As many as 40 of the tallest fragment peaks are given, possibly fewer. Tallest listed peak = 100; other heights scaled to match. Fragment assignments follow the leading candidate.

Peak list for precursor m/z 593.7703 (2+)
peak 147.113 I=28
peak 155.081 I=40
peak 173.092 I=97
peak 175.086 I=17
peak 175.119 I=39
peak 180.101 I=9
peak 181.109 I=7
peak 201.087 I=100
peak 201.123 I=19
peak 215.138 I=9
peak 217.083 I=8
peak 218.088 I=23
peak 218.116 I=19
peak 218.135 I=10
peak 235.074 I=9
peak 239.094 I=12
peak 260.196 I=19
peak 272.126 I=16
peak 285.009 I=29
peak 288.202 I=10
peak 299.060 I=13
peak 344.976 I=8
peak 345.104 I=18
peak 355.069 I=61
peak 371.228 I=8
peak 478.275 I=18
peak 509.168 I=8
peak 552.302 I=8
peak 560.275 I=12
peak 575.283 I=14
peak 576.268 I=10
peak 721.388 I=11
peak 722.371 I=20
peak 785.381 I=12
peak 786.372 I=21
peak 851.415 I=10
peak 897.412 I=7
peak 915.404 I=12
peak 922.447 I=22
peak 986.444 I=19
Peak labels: y1 +K = 147.11; y2 +I = 260.20; y4 +YQ[Deamidated] = 552.30; y6 +SM[Oxidation] = 786.37; y7 +E = 915.40; y8 +A = 986.44; b2 +AE = 201.09; b3 +A = 272.13; y3-H2O = 371.23; y6-CH4SO = 722.37; y7-CH4SO = 851.42; y7-H2O = 897.41; y8-CH4SO = 922.45; a2 = 173.09
First choice: AEAESM[Oxidation]YQ[Deamidated]IK
Estimated probability: 0.95
Mods: oxidation on M6 and deamidation on Q8 | Theoretical neutral mass: 1185.5224 Da | Explained intensity: 47% | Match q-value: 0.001 | Protein match: Keratin, type II cytoskeletal 8 (KRT8, P05787) | Order taken from the database: A1-E2, S5-M6, Y7-Q8

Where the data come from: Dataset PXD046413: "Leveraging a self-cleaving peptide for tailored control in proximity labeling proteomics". This one is from Homo sapiens. Sample conditions: material: cells; extract: streptavidin pull-down of biotinylated proteins. The enzyme used for digestion was trypsin. Acquired on Q Exactive HF. Fragment peaks have been charge-reduced to 1+ wherever their charge could be determined.